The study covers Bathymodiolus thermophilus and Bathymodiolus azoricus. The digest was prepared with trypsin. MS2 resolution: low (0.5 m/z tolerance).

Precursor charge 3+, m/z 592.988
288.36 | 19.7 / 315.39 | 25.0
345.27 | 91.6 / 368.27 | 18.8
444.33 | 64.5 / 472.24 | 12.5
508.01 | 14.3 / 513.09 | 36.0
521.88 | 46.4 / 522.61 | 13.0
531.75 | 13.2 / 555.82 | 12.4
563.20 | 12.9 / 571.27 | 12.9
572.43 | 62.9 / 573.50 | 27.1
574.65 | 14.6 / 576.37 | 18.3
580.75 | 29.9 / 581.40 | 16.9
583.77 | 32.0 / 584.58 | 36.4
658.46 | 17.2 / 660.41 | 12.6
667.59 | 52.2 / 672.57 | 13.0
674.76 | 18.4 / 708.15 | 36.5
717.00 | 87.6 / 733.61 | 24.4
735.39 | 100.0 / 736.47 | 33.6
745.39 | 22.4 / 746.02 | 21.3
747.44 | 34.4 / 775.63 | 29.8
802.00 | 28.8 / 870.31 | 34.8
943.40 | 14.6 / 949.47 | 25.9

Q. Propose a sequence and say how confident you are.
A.
- EKSQELLDVYQVGLR (prob. 0.99)

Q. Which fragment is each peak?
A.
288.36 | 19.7 y2 / 315.39 | 25.0 none
345.27 | 91.6 y3 / 368.27 | 18.8 y6++
444.33 | 64.5 y4 / 472.24 | 12.5 b8++
508.01 | 14.3 none / 513.09 | 36.0 none
521.88 | 46.4 b9++ / 522.61 | 13.0 none
531.75 | 13.2 y9++ / 555.82 | 12.4 none
563.20 | 12.9 none / 571.27 | 12.9 none
572.43 | 62.9 y5 / 573.50 | 27.1 y5 iso1
574.65 | 14.6 none / 576.37 | 18.3 none
580.75 | 29.9 none / 581.40 | 16.9 none
583.77 | 32.0 none / 584.58 | 36.4 none
658.46 | 17.2 b11-H2O++ / 660.41 | 12.6 none
667.59 | 52.2 b11++ / 672.57 | 13.0 none
674.76 | 18.4 none / 708.15 | 36.5 b12-H2O++ or y12-H2O++
717.00 | 87.6 y12++ or b12++ / 733.61 | 24.4 none
735.39 | 100.0 y6 / 736.47 | 33.6 y6 iso1
745.39 | 22.4 b13++ / 746.02 | 21.3 none
747.44 | 34.4 none / 775.63 | 29.8 none
802.00 | 28.8 b14++ / 870.31 | 34.8 none
943.40 | 14.6 b8 / 949.47 | 25.9 y8

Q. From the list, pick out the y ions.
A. y2, y3, y4, y5, y6, y8 and y9.

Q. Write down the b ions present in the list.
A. b8, b9, b11, b13 and b14.

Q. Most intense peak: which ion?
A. The peak at m/z 735.39 is assigned to y6, which represents the last 6 residues (YQVGLR), charge 1+.

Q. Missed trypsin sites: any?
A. Uncut after K2; total 1.